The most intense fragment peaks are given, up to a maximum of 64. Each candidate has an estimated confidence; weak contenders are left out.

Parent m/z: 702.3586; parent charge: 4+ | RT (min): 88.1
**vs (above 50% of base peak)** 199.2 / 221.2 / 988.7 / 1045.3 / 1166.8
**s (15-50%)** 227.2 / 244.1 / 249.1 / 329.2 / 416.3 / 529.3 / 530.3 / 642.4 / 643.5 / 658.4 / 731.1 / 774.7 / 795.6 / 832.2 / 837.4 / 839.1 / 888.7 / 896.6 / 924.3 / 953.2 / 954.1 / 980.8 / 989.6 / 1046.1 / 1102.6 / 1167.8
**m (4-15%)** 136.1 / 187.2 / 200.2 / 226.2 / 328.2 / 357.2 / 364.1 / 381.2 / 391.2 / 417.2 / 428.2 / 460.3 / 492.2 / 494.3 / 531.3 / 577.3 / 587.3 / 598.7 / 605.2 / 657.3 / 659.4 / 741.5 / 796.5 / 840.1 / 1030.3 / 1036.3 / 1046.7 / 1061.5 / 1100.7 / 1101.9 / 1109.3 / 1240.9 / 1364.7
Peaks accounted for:
a(2)+ 199.2
b(2)+ 227.2
b(3)+ 328.2
y(3)+ 329.2
y(4)+ 416.3
y(4)+ 13C 417.2
y(5)+ 529.3
y(5)+ 13C 530.3
y(6)+ 642.4
y(6)+ 13C 643.5
y(7)+ 741.5
y(13)++ 795.6
y(14)++ 839.1
y(15)++ 896.6
y(16)++ 953.2
y(17)++ 988.7
y(18)++ 1045.3
a(10)+ 1102.6
y(19)++ 1109.3
y(20)++ 1166.8
y(11)+ 1364.7
Proposed sequence: ILTFDQLALDSPKGC(gsh)GTVLLSGPR
Match confidence: 80%
Measured neutral mass: 2805.405 Da

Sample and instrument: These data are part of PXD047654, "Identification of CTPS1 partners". The sample was sourced from Homo sapiens. Recorded for this sample: strain: HEK293T; material: cells; extract: GFP-Trap immunoprecipitate, on-bead tryptic digest. Proteins were subjected to digestion with trypsin. Acquisition: HCD on Orbitrap Fusion. Fragments were measured at unit resolution, so match them within 0.5 m/z.